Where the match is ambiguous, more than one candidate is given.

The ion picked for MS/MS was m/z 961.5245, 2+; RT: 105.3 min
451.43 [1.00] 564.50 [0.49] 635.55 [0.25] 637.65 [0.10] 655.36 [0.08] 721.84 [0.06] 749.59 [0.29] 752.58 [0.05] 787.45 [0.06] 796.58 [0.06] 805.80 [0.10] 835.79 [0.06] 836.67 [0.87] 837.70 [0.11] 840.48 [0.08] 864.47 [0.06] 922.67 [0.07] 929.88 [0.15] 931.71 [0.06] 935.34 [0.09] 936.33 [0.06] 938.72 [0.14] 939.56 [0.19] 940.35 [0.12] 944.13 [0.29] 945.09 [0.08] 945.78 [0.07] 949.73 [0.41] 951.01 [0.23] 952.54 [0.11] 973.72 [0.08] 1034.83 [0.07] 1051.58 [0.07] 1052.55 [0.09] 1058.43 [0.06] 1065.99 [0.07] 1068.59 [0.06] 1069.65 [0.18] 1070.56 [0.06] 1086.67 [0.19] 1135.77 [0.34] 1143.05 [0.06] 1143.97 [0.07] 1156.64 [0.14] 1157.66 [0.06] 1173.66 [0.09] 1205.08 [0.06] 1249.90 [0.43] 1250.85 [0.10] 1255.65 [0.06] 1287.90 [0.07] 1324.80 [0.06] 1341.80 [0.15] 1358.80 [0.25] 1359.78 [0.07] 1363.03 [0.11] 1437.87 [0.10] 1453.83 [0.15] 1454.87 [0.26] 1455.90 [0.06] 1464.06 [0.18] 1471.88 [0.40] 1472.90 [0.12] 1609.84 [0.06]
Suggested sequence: NQSETLNWLSNAIK[TMTpro]
Confidence: 99%
Modified residues: a TMTpro tag on K14; Formula: C78[13C]7H137N21[15N]2O27; Calculated mass: 1921.0230 Da; Precursor error: +6.0 ppm; Share of listed intensity explained: 72%; Bond coverage: 10 of 13; Residues whose order the peaks leave open: N1-E4
Identified fragments: 451.43 y1+; 836.67 y5+; 564.50 y2+; 1249.90 y8+; 949.73 y6+; 1471.88 b13+; 1135.77 y7+; 749.59 y4+; 1454.87 b13-NH3+; 1358.80 b12+; 635.55 y3+; 1086.67 b9+; 1069.65 b9-NH3+; 1464.06 y10+; 1453.83 b13-H2O+; 1341.80 b12-NH3+; 1156.64 b10-NH3+; 1472.90 b13+ isotope; 837.70 y5+ isotope; 1363.03 y9+; 952.54 prec-H2O++; 1250.85 y8+ isotope; 1173.66 b10+; 655.36 b6-H2O+; 973.72 b8+; 1287.90 b11+; 1359.78 b12+ isotope; 1068.59 b9-H2O+; 1070.56 b9-NH3+ isotope; 1455.90 b13-NH3+ isotope; 787.45 b7+; 931.71 y6-H2O+; 1157.66 b10-NH3+ isotope

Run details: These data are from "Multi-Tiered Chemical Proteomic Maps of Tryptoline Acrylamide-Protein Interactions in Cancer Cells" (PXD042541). The biological source of the sample is Homo sapiens. Sample conditions: strain: Ramos; material: cells. Proteins were digested with trypsin. Fragment ions were generated by CID. Expect fragment mass errors of up to 0.5 m/z.